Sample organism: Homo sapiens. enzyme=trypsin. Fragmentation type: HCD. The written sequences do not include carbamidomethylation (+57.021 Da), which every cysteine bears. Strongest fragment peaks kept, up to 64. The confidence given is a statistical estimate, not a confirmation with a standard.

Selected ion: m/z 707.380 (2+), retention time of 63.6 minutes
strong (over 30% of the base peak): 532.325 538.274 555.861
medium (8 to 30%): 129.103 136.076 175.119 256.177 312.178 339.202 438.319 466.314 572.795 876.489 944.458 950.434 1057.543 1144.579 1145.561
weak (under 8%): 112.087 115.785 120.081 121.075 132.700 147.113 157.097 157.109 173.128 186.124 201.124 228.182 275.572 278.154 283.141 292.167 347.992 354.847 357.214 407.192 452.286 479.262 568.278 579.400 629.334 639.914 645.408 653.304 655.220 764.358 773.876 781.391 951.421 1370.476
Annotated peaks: 175.119 y1 +R, 312.178 y2 +H, 538.274 y4 +PE, 653.304 y5 +D, 781.391 y6 +K, 944.458 y7 +Y, 1057.543 y8 +I, 1144.579 y9 +S, 572.795 y9++, 629.334 y10++ +L, 157.097 b2 +GV, 357.214 b4 +LS, 876.489 b8, 157.109 y1-H2O, 339.202 b4-H2O, 452.286 b5-H2O, 129.103 a2, 173.128 internal LS-CO, 201.124 internal LS, 292.167 internal YK, 407.192 internal YKD, 112.087 imm(R-NH3), 136.076 imm(Y)
Possible peptides:
1. GVLSIYKDPEHR (high, 99%)
Modified residues: none
Calculated mass: 1412.7412 Da
Bonds covered: 9 of 11